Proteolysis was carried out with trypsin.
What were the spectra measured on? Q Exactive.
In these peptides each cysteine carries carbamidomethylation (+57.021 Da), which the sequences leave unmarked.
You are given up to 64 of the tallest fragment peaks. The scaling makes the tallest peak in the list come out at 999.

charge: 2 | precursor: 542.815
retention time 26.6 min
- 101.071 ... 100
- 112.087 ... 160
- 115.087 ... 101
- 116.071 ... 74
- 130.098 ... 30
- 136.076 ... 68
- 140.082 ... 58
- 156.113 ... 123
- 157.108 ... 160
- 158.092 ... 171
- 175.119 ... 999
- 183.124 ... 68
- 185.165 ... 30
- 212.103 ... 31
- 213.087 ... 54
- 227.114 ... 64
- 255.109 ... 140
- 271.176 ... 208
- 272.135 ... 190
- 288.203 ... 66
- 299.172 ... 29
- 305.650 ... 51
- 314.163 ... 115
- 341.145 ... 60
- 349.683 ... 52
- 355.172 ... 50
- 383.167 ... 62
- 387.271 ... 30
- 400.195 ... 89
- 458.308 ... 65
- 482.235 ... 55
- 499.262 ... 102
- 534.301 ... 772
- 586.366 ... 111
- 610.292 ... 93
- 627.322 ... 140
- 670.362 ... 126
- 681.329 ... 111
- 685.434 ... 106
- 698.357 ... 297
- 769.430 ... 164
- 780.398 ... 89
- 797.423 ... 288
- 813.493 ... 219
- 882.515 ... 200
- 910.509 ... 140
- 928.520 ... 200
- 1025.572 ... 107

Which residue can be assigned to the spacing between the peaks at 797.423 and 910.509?
Measured gap 113.086 versus residue mass 113.084: a match to leucine or isoleucine (L/I).

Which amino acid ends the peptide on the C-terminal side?
Arginine [R].

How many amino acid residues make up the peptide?
Residue count: 9.

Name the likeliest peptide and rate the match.
RDQVQAVIR
Reliability: secure

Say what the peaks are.
m/z 101.071: imm. Q
m/z 112.087: imm. R-NH3
m/z 157.108: y1-H2O
m/z 158.092: y1-NH3
m/z 175.119: y1
m/z 255.109: b2-NH3
m/z 271.176: y2-NH3
m/z 272.135: b2
m/z 288.203: y2
m/z 299.172: int(VQA)
m/z 305.650: b5-NH3 2+
m/z 314.163: b5 2+
m/z 349.683: b6 2+
m/z 383.167: b3-NH3
m/z 387.271: y3
m/z 400.195: b3
m/z 458.308: y4
m/z 482.235: b4-NH3
m/z 499.262: b4
m/z 534.301: prec-NH3 2+
m/z 586.366: y5
m/z 610.292: b5-NH3
m/z 627.322: b5
m/z 670.362: a6
m/z 681.329: b6-NH3
m/z 685.434: y6
m/z 698.357: b6
m/z 769.430: a7
m/z 780.398: b7-NH3
m/z 797.423: b7
m/z 813.493: y7
m/z 882.515: a8
m/z 910.509: b8
m/z 928.520: y8

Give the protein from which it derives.
Phycobilisome rod linker polypeptide (Synpcc7942_1050, Q31PD9), residues 29 to 37; it is shared, with other genes numbering 1.